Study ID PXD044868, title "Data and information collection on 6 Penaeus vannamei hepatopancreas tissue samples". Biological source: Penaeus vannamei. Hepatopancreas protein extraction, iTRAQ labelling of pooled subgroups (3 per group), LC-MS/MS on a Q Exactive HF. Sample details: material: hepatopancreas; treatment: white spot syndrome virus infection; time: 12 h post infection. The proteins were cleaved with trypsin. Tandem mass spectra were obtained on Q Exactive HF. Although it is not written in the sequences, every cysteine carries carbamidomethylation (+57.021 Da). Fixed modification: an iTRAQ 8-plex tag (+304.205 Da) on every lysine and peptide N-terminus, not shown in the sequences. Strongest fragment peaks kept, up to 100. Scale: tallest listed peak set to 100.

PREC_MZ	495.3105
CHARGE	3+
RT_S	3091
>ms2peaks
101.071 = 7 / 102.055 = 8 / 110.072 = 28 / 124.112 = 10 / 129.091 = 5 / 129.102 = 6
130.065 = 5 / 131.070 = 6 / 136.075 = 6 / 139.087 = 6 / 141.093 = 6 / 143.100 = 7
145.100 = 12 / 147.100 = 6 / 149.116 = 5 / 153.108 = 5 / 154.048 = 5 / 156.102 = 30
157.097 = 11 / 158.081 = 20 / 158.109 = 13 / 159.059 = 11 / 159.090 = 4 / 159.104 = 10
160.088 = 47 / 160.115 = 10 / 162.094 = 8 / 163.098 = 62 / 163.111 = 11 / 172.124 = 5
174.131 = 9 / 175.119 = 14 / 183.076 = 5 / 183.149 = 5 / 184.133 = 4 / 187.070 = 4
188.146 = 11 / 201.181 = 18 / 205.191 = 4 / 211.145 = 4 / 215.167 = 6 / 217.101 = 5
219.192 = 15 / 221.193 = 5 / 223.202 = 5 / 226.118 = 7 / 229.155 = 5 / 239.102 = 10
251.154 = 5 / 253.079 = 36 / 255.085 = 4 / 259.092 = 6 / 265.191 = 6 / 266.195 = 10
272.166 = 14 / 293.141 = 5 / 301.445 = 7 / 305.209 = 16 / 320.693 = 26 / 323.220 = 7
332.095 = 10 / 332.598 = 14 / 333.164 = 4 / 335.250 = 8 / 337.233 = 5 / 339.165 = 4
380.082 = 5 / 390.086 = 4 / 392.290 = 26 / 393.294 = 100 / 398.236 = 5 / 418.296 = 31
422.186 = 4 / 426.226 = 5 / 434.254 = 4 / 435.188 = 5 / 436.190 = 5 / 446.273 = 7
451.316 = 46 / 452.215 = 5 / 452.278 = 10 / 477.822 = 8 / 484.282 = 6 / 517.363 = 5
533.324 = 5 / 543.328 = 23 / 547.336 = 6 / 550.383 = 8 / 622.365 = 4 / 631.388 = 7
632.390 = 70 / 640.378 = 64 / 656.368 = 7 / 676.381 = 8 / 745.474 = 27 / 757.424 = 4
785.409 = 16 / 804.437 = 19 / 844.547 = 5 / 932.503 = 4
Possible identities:
1) LVDLVPPTGLR (prob. 99%)
Formula: C61[13C]7H118N17[15N]O18 | Calculated monoisotopic mass: 1482.9077 Da | Precursor mass error: +1.3 ppm | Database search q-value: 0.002 | Protein: Laminin subunit alpha (C7M84_002668, A0A423TQC0) | Protein's organism: Penaeus vannamei
Identified fragments:
175.119: y(1)
272.166: y(5)++
320.693: y(6)++
418.296: b(1)
446.273: y(4)
484.282: y(9)++
517.363: b(2)
543.328: y(5)
622.365: y(6)-H2O
632.390: b(3)
640.378: y(6)
745.474: b(4)
844.547: b(5)